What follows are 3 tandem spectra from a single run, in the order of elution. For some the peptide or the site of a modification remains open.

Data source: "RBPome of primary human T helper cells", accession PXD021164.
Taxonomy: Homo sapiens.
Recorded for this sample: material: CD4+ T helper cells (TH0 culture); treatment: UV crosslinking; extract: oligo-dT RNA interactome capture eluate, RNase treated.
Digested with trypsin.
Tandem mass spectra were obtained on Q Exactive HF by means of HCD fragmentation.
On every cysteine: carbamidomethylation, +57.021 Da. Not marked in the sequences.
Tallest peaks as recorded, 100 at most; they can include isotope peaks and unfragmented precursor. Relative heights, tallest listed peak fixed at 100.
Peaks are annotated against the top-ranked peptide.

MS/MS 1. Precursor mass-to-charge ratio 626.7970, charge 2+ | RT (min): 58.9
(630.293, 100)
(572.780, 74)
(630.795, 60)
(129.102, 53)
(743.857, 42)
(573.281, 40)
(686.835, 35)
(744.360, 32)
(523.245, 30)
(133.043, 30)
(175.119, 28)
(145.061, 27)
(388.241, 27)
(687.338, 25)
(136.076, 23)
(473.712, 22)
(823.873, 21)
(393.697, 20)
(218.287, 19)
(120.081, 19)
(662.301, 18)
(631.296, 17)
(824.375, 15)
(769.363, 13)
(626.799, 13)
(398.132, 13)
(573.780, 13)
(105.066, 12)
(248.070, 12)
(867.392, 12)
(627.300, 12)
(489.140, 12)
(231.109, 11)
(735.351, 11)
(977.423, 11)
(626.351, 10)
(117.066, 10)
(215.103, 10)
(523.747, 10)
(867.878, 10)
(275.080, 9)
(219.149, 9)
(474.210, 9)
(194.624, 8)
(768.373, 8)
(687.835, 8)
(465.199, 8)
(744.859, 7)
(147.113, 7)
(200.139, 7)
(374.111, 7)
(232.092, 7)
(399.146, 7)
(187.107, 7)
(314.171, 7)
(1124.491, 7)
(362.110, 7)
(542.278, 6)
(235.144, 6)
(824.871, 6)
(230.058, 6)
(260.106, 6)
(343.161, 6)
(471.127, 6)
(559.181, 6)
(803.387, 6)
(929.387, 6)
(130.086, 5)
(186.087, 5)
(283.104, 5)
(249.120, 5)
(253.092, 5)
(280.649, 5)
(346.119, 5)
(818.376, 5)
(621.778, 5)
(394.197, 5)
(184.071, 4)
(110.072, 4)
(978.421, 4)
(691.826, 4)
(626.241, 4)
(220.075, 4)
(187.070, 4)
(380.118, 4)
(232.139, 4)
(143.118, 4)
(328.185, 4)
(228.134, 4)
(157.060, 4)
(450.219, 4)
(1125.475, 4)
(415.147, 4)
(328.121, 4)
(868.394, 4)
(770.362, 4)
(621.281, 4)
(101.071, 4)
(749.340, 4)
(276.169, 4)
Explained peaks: y1 at 147.113 | y4 at 450.219 | y6 at 662.301 | y8 at 977.423 | y9 at 1124.491 | b2 at 276.169 | b6 at 803.387 | y1-H2O at 129.102 | y1-NH3 at 130.086 | precursor^2+ at 626.799 | immonium F at 120.081 | precursor^2+ 13C at 627.300 | y8 13C at 978.421
Best match: KFWEPDDSTK - fairly high
Modified residues: none
Molecular formula: C57H81N13O19
Neutral mass: 1251.579 Da

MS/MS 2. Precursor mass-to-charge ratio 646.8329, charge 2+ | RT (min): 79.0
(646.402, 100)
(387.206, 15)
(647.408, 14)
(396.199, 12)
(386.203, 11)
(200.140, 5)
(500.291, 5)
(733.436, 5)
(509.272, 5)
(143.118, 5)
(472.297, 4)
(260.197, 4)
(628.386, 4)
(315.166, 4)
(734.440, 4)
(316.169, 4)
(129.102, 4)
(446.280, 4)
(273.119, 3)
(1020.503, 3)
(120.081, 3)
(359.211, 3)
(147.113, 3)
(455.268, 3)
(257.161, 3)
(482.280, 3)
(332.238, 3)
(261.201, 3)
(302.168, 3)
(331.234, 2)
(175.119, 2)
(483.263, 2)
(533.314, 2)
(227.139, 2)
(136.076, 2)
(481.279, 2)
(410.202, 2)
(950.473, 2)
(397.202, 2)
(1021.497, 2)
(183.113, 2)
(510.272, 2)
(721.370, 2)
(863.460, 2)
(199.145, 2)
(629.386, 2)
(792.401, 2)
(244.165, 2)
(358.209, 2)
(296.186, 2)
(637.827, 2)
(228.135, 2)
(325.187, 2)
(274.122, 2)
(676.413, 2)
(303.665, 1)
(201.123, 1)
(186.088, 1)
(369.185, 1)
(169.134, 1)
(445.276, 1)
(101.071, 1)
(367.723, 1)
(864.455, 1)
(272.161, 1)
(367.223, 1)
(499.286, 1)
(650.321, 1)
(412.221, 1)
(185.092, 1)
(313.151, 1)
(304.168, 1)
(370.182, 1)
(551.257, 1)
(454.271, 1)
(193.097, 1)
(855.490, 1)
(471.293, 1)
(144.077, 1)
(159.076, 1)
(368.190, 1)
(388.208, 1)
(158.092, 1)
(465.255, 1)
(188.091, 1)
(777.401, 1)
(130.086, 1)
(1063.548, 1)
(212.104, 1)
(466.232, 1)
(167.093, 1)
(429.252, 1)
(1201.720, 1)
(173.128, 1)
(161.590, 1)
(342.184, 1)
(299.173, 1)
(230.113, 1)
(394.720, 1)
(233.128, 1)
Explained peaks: y1 at 175.119 | y4 at 551.257 | y5 at 650.321 | y6 at 721.370 | y7 at 792.401 | y9 at 950.473 | y10 at 1063.548 | b2 at 230.113 | y1-NH3 at 158.092 | y2-NH3 at 273.119 | b2-H2O at 212.104 | b3-H2O at 325.187 | b4-H2O at 412.221 | b5-H2O at 483.263 | a1 at 101.071 | precursor-H2O^2+ at 637.827 | immonium F at 120.081 | y2-NH3 13C at 274.122
Best match: QTLSAAAVFNDR - fairly high
Modified residues: none
Molecular formula: C55H89N17O19
Neutral mass: 1291.651 Da

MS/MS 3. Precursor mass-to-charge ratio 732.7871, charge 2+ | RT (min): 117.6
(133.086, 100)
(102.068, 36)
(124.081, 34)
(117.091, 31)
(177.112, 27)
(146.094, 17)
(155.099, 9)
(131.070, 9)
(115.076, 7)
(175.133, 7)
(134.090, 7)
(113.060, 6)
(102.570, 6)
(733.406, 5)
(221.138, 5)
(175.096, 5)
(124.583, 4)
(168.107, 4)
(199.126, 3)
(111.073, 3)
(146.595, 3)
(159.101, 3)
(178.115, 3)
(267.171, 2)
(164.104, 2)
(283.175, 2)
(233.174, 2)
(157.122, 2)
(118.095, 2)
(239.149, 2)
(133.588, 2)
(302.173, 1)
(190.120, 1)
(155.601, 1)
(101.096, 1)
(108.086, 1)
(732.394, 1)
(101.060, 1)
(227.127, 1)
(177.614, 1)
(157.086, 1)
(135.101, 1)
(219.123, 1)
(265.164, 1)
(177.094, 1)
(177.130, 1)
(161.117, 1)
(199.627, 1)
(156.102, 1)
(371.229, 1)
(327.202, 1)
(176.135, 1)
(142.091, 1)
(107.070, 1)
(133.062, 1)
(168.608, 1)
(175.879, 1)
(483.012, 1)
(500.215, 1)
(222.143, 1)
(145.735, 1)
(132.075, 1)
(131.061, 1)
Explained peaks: nothing assigned
Best match: unknown
Neutral mass: 1463.560 Da